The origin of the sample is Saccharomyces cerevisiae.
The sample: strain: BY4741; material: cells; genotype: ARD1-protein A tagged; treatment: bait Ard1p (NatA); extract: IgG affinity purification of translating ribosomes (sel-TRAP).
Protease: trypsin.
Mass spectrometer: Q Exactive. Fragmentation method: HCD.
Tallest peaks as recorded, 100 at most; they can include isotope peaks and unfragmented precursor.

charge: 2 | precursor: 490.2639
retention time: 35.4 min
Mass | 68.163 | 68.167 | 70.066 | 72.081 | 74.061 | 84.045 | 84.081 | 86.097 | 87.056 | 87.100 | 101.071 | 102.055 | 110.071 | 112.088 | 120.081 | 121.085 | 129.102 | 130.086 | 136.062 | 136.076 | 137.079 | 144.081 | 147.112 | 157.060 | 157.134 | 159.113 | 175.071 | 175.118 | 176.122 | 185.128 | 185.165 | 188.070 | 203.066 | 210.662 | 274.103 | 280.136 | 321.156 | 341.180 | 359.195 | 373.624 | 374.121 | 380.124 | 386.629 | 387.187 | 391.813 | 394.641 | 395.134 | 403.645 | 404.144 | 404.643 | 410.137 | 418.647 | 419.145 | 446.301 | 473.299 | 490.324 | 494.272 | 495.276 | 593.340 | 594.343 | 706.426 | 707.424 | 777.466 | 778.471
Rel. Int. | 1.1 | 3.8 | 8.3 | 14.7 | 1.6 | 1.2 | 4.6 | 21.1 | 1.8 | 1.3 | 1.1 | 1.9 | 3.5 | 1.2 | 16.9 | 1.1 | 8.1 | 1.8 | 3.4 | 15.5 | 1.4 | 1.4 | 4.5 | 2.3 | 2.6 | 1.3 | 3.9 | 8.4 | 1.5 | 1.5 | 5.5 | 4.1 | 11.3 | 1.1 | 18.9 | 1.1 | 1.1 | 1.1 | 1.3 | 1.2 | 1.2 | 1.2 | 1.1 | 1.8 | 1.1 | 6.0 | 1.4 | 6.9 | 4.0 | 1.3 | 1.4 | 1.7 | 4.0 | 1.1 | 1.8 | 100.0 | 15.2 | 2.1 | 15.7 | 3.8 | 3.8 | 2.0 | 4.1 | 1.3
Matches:
1. SDALVGVYR - 0.99
Elemental formula: C43H70N12O14
Error: -0.2 ppm
Explained intensity: 41%
Protein: Structural maintenance of chromosomes protein 1 (SMC1, P32908)
Protein positions: 1198-1206
Measured neutral mass: 978.513 Da
Order taken from the database: S1-D2, G6-Y8
Explained peaks:
ion	m/z
immonium L/I	86.097
b3	274.103
y5	593.340
immonium Y	136.076
y4	494.272
immonium V	72.081
b2	203.066
y1	175.118
y7	777.466
a2	175.071
y5 M+1	594.343
y6	706.426
internal AL-CO	157.134
y4 M+1	495.276
y6 M+1	707.424
b4	387.187
y1 M+1	176.122
internal AL	185.128
immonium Y M+1	137.079
immonium L/I M+1	87.100
y7 M+1	778.471
immonium R-NH3	112.088
y2-NH3	321.156